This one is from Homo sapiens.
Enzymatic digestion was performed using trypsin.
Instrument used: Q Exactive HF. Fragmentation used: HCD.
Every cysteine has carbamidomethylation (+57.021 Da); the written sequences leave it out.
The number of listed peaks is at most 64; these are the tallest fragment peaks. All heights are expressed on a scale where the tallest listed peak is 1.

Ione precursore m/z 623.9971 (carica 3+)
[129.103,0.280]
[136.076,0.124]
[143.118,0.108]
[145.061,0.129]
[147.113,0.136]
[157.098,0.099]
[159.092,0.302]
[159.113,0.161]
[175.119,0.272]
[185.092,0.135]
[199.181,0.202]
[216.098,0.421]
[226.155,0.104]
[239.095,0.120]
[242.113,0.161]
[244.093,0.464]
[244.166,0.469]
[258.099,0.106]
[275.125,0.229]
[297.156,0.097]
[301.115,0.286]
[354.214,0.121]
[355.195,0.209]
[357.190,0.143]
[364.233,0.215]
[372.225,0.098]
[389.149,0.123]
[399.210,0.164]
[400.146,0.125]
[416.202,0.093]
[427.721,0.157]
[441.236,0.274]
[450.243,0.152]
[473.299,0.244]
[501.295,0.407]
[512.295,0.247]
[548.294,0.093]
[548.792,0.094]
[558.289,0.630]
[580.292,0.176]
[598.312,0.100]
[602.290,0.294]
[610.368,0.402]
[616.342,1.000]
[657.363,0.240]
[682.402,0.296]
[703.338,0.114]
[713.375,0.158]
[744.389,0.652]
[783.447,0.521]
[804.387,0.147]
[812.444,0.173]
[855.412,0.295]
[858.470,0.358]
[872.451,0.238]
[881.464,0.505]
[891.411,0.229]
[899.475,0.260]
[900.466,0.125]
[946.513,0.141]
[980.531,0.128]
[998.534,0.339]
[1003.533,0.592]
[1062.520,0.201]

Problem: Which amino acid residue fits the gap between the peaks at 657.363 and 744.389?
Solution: gap=87.026; residue=serine (S); residue mass=87.032

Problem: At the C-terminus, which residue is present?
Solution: Lysine, K.

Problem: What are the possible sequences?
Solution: LIHHPDVSVQSVADQPK (99%)

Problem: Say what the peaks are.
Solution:
744.389: y7
558.289: y5
881.464: b8-H2O
244.166: y2
501.295: b4
998.534: b9
129.103: y1-H2O
441.236: b8-H2O 2+
899.475: b8
473.299: a4
657.363: y6
872.451: y8
364.233: b3
355.195: y3-NH3
199.181: a2
812.444: b7
713.375: b6
427.721: y8-H2O 2+
450.243: b8 2+
357.190: b6 2+
147.113: y1
980.531: b9-H2O
354.214: y3-H2O
226.155: y2-H2O
598.312: b11-H2O 2+
372.225: y3

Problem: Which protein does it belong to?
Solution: DBF4-type zinc finger-containing protein 2 (ZDBF2, Q9HCK1), residues 1116 to 1132.

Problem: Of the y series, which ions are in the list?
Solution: y1, y2, y3, y5, y6, y7 and y8.

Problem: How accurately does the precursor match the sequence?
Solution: Computed m/z 623.9988, giving -2.7 ppm error.